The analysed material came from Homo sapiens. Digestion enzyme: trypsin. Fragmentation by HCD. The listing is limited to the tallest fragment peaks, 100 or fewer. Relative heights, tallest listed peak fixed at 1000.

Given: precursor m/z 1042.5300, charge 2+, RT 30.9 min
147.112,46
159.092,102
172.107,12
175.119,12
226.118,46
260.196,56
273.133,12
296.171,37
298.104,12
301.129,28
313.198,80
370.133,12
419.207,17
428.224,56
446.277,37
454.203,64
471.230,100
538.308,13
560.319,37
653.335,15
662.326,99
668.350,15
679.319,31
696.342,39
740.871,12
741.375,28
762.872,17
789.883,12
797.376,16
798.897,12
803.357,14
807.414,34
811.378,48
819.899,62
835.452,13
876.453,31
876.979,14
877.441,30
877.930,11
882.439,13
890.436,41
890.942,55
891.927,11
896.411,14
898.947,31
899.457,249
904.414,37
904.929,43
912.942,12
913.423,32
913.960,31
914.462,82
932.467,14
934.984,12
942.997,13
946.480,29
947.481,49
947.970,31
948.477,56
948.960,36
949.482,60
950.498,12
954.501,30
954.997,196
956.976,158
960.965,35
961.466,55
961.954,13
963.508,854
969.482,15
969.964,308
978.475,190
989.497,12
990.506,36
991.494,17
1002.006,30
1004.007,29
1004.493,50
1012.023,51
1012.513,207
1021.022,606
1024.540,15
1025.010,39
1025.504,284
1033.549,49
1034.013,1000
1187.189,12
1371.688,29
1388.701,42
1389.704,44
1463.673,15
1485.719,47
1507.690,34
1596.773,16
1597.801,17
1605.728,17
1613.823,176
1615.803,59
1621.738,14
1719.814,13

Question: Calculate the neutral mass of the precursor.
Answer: 2083.045 Da, i.e. (m/z − 1.00728) × 2.

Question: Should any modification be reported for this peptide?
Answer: Yes. What should be reported: carbamylation on the N-terminus.

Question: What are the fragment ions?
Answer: y1 (147.112); y2 (260.196); y3 (446.277); y4 (560.319); y6 (835.452); y7 (949.482); y11 (1388.701); y13 (1613.823); y13^2 (807.414); y15^2 (913.960); y16^2 (963.508); b4 (471.230); b6 (696.342); b13^2 (762.872); b14^2 (819.899); b15^2 (912.942); b16^2 (969.482); y7-NH3 (932.467); y11-NH3 (1371.688); y13-NH3 (1596.773); y13-NH3^2 (798.897); y14-H2O^2 (876.453); y16-H2O^2 (954.501); y16-NH3^2 (954.997); b4-NH3 (454.203); b6-NH3 (679.319); b9-NH3 (989.497); b13-NH3 (1507.690); b14-NH3 (1621.738); b14-NH3^2 (811.378); b15-NH3^2 (904.414); b16-NH3^2 (960.965); a6 (668.350); parent-NH3^2 (1034.013); int(PQ) (226.118); int(NW-CO) (273.133); int(NW) (301.129); int(VGR) (313.198); imm W (159.092); b16-NH3^2 M+1 (961.466); y11 M+1 (1389.704)

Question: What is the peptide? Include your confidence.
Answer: {"(+43.01)-DVGRPQPGRENFQNWLK": "99%"}

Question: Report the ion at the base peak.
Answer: Ion parent-NH3^2 is the peak at m/z 1034.013: the whole peptide after loss of ammonia.

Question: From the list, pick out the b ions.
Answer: b4, b6, b13, b14, b15 and b16.

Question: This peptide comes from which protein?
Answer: Transgelin-2 (TAGLN2, P37802), residues 41 to 57.

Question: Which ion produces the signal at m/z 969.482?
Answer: m/z 969.482 = b16^2; the first 16 residues (DVGRPQPGRENFQNWL), charge 2+.